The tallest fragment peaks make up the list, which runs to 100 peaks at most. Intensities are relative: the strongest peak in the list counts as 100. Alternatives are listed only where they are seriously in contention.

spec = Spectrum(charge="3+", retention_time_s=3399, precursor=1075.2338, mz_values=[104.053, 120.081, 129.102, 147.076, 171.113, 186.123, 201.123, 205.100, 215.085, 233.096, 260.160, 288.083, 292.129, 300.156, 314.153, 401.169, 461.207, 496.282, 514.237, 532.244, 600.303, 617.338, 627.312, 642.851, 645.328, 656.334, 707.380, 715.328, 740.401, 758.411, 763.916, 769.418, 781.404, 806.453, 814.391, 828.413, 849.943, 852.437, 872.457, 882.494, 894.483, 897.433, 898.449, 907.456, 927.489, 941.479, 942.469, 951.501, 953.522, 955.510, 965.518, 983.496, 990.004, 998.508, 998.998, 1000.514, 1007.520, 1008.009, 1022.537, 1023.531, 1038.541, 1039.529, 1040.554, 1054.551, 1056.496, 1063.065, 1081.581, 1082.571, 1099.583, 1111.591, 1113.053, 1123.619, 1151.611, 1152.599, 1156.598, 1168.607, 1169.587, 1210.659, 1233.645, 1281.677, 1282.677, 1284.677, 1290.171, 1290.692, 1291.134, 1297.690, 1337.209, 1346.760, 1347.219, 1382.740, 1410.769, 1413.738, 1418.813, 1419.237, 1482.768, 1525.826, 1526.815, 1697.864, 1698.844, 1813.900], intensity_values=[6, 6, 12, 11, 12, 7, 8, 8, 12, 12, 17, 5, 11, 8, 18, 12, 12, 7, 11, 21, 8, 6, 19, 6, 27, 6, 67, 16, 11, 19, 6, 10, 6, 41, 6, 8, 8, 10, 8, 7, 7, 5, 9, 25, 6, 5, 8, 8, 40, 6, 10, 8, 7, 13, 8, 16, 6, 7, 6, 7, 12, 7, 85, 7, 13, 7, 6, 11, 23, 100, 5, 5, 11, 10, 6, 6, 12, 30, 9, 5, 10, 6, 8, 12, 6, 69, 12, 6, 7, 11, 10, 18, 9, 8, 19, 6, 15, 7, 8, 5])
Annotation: y2 +GA (147.08) | y3 +L (260.16) | y6 +RYQ (707.38) | y7 +V (806.45) | y8 +F (953.52) | y9 +S (1040.55) | y10 +A (1111.59) | y11 +V (1210.66) | y12 +S (1297.69) | y13 +I (1410.77) | y16 +GDD (1697.86) | y23++ (1233.65) | y24++ +L (1290.17) | b2 +MT (233.10) | b4 +VE (461.21) | b5 +A (532.24) | b6 +L (645.33) | b7 +L (758.41) | b8 +N (872.46) | b9 +Q (1000.51) | b10 +V (1099.58) | b11 +G (1156.60) | b12++ +K (642.85) | b13 +E (1413.74) | b14 +L (1526.82) | b14++ (763.92) | b16++ +GD (849.94) | b17 +D (1813.90) | b17++ (907.46) | b19++ +IS (1007.52) | b25++ (1337.21) | b27++ +YQ (1482.77) | y9-H2O (1022.54) | y9-NH3 (1023.53) | y20-NH3++ (1054.55) | y24-NH3++ (1281.68) | b2-H2O (215.09) | b3-H2O (314.15) | b5-H2O (514.24) | b6-H2O (627.31) | b7-H2O (740.40) | b9-NH3 (983.50) | b10-H2O (1081.58) | b17-H2O++ (898.45) | b19-H2O++ (998.51) | b19-NH3++ (999.00) | a2 (205.10) | a6 (617.34) | internal-LG (171.11) | internal-GK (186.12) | internal-TV (201.12) | internal-GDD (288.08) | internal-YQ (292.13) | internal-VEA (300.16) | internal-LGDD (401.17) | immonium M (104.05) | immonium F (120.08)
Sequence: MTVEALLNQVGKELGDDISVASFVRYQLGA, probability 0.99
Formula: C142H231N37O46S; Share of listed intensity explained: 74%; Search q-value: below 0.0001; Protein: Elongation factor Ts (tsf, B2UPX5); Protein positions: 263-292; Neutral mass: 3222.680 Da; Order not fixed by the main ion series: M1-T2, V3-E4, G15-D16, Y26-Q27, G29-A30

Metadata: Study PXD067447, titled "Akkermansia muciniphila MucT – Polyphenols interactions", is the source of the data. Source species: Akkermansia muciniphila ATCC BAA-835. The sample: strain: MucT (ATCC BAA-835); material: cells; medium: basal medium; treatment: vehicle control; time: 12 h. The digesting enzyme was trypsin. Fragmentation was carried out by HCD, with Orbitrap Exploris 480 as the instrument.